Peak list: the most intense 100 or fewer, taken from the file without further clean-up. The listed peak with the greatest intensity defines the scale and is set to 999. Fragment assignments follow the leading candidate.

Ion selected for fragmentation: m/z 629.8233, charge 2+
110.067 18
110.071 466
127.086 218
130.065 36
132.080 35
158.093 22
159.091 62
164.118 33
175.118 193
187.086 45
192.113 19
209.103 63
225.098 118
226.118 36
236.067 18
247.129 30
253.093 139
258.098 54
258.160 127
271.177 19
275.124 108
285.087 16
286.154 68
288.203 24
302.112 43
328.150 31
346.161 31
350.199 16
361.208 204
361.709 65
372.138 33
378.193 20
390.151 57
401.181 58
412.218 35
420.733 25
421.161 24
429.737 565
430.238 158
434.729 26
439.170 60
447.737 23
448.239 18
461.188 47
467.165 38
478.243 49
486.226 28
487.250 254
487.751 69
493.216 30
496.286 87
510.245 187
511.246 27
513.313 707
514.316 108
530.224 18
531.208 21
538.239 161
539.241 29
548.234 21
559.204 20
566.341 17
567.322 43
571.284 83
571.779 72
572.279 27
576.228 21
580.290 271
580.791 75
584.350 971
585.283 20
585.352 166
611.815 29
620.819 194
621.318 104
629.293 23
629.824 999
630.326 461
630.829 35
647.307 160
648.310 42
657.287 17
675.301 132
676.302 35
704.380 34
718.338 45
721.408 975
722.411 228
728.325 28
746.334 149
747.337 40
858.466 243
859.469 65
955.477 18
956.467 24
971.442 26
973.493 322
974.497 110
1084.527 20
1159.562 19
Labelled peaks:
y1 +R 175.118
y2 +L 288.203
y4 +PQ 513.313
y5 +A 584.350
y6 +H 721.408
y6 2+ 361.208
y7 +H 858.466
y7 2+ 429.737
y8 +D 973.493
y8 2+ 487.250
y9 +W 1159.562
y9 2+ 580.290
b2 +VW 286.154
b3 +D 401.181
b4 +H 538.239
b5 +H 675.301
b6 +A 746.334
b8 +PQ 971.442
b8 2+ 486.226
b9 +L 1084.527
y1-NH3 158.093
y2-NH3 271.177
y4-NH3 496.286
y5-NH3 567.322
y6-NH3 704.380
y8-H2O 955.477
y8-NH3 956.467
y8-H2O 2+ 478.243
y9-H2O 2+ 571.284
b5-H2O 657.287
b6-H2O 728.325
a2 258.160
a4 510.245
a5 647.307
a6 718.338
prec-H2O 2+ 620.819
prec 2+ 629.824
int. HA 209.103
int. DH-CO 225.098
int. PQ 226.118
int. HH-CO 247.129
int. DH 253.093
int. HH 275.124
int. WD 302.112
int. HHA 346.161
int. DHH 390.151
int. WDH 439.170
int. DHHA 461.188
int. WDHH 576.228
Imm-H 110.071
Imm-W 159.091
y6 2+ isotope 361.709
y7 2+ isotope 430.238
y8 2+ isotope 487.751
a4 isotope 511.246
y4 isotope 514.316
b4 isotope 539.241
y9 2+ isotope 580.791
y5 isotope 585.352
prec-H2O 2+ isotope 621.318
prec 2+ isotope 630.326
prec 2+ 2nd isotope 630.829
a5 isotope 648.310
b5 isotope 676.302
y6 isotope 722.411
b6 isotope 747.337
y7 isotope 859.469
y8 isotope 974.497
Proposed peptide: VWDHHAPQLR
Probability correct: 0.99
PTMs: none
Formula: C57H83N19O14
Precursor error: -3.7 ppm
Specificity: one end was not made by the enzyme

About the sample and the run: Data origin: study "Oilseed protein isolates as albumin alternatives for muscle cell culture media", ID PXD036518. Conditions of this sample: organism: Brassica napus; material: rapeseed protein isolate; extract: alkaline extraction, acid precipitation, soluble at pH 7.2, ultrafiltration 3 kDa. Digestion was done with trypsin. MS2 spectra: HCD, acquired on Orbitrap Exploris 480.